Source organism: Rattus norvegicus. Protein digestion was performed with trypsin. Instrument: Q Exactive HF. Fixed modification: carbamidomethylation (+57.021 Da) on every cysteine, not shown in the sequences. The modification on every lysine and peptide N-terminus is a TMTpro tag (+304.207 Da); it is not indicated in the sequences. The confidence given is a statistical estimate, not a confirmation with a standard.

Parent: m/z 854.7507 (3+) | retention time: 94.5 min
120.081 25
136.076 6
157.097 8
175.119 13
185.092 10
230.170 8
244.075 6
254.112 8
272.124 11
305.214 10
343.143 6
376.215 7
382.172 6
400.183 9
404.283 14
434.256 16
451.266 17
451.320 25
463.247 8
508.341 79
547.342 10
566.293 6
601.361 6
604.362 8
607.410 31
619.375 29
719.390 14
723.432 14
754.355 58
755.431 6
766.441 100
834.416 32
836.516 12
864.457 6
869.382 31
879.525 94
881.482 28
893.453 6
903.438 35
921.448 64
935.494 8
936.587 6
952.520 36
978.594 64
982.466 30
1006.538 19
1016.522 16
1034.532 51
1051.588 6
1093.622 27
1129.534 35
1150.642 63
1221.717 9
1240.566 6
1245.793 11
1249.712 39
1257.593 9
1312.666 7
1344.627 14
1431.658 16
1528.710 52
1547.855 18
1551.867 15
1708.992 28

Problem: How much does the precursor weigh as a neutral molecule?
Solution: In daltons, 2561.230, from (m/z − 1.00728) × 3.

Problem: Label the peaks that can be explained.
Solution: immonium F (120.081); immonium Y (136.076); y1 (175.119); internal-PSS-H2O (254.112); internal-PSS (272.124); cleaved tag (305.214); internal-PSSQ (400.183); b1 (434.256); y3 (451.266); b2 (547.342); y4 (566.293); b3 (604.362); b4 (719.390); y6 (754.355); b5 (834.416); y7 (869.382); a6 (893.453); b6-H2O (903.438); b6 (921.448); y8 (982.466); a7 (1006.538); b7-H2O (1016.522); b7 (1034.532); y9 (1129.534); y10-NH3 (1240.566); y10 (1257.593); y11 (1344.627); y12 (1431.658); y13 (1528.710)

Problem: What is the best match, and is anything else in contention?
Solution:
#1 ELGDDSLPSSQFLDGMN(deam)YLR, probability 0.98

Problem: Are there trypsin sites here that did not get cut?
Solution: No, none.

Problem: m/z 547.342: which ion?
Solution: The annotation at m/z 547.342 is b2, which stands for the first 2 residues (EL), charge 1+.

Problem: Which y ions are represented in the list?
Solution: y1, y3, y4, y6, y7, y8, y9, y10, y11, y12 and y13.